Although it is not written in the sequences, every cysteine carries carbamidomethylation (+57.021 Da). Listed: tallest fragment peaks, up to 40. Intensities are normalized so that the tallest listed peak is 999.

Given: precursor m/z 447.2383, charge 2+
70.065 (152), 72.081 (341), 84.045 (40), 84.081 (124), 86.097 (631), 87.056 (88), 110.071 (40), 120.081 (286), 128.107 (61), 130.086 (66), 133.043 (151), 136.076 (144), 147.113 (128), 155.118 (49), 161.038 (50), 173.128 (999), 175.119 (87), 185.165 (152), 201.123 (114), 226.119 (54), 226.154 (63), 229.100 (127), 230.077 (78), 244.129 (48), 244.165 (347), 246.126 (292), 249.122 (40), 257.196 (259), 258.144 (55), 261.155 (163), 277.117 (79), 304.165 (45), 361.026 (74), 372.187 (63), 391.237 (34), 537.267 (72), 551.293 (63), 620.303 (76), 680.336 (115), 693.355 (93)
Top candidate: SIGVFENK - confident, 99%
Modified residues: none
Chemical formula: C40H64N10O13
Calculated mass: 892.4654 Da
Bond coverage: 5 of 7
Protein match: Dimethylargininase (A0A5K4F1Q9)
Location: 239-246
Precursor neutral mass: 892.462 Da
Order not fixed by the main ion series: S1-I2, F5-E6
Assigned peaks: 72.081 is immonium V | 84.045 is immonium E-H2O | 84.081 is immonium K-NH3 | 86.097 is immonium L/I | 87.056 is immonium N | 120.081 is immonium F | 130.086 is y1-NH3 | 147.113 is y1 | 173.128 is a2 | 201.123 is b2 | 244.129 is y2-NH3 | 249.122 is int FE-CO | 258.144 is b3 | 261.155 is y2 | 277.117 is int FE | 304.165 is int GVF | 372.187 is y3-H2O | 537.267 is y4 | 693.355 is y6

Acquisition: The sample was sourced from Schistosoma mansoni. The sample: material: male posterior third (back end); time: adult, 45 days after mouse infection; sex: male. The protein sample was treated with trypsin for digestion.